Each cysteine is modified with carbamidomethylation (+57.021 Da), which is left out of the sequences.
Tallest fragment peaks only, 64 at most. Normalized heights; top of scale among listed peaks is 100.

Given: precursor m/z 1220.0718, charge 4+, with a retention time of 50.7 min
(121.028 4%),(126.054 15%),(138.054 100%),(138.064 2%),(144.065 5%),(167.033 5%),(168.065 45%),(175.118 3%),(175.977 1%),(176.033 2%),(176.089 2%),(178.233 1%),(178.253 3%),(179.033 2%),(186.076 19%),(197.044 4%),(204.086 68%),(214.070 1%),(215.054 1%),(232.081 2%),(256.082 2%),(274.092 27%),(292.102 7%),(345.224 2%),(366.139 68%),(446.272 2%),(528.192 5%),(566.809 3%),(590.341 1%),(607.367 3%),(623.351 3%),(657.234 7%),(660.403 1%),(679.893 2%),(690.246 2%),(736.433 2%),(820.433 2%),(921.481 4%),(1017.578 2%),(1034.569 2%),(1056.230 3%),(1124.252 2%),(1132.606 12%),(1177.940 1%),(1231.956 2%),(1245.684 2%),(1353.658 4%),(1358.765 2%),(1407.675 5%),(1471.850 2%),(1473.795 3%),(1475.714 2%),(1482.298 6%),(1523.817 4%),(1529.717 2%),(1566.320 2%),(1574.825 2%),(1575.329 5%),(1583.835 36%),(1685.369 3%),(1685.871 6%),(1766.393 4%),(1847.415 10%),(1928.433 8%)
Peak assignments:
- y1 +R, 175.118
- y3 +GL, 345.224
- y4 +T, 446.272
- y6 +TL, 660.403
- y7 +C, 820.433
- y8 +T, 921.481
- y9 +L, 1034.569
- b5, 607.367
- b9, 1017.578
- b10 +D, 1132.606
- b10++, 566.809
- b11 +L, 1245.684
- b11++, 623.351
- b12 +L, 1358.765
- b12++, 679.893
- b13 +L, 1471.850
- b13++, 736.433
- y14-NH3, 1475.714
- b5-NH3, 590.341
- oxonium HexNAc fragment, 138.054
- oxonium HexNAc fragment, 144.065
- oxonium HexNAc-2H2O, 168.065
- oxonium HexNAc-H2O, 186.076
- oxonium HexNAc, 204.086
- oxonium NeuAc-H2O, 274.092
- oxonium NeuAc, 292.102
- oxonium HexHexNAc, 366.139
- oxonium Hex2HexNAc, 528.192
- oxonium HexHexNAcNeuAc, 657.234
- Y1+++, 1056.230
- Y3+++, 1177.940
- Y4+++, 1231.956
- Y0++, 1482.298
- Y1++, 1583.835
- Y2++, 1685.369
- Y3++, 1766.393
- Y4++, 1847.415
- Y2++ isotope, 1685.871
Suggested sequence: LSLHRPALEDLLLGSEAN[Glycan:HexNAc4Hex5NeuAc1]LTCTLTGLR (prob. 0.90)
Chemical formula: C201H338N42O94S | Theoretical neutral mass: 4876.2680 Da | Mass error: -2.0 ppm | Matched intensity: 85% | Observed mass: 4876.258 Da | Order not fixed by the main ion series: L1-R5, P6-E9, G14-N18, T22-L23, G25-L26

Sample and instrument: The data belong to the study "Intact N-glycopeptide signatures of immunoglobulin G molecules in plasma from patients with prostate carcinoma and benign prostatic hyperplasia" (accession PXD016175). The origin of the sample is Homo sapiens. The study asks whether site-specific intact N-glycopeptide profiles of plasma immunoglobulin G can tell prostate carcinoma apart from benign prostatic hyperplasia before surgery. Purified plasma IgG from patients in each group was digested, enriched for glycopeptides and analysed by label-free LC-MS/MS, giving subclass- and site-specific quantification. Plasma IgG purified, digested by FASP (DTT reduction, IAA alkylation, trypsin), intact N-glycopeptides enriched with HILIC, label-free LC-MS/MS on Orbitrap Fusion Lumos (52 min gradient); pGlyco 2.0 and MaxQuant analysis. Conditions of this sample: material: blood plasma, purified IgG; clinical group: prostate carcinoma; extract: HILIC N-glycopeptide enrichment. Cleavage enzyme: trypsin. The fragmentation method was HCD, and the measurements were made on Orbitrap Fusion Lumos.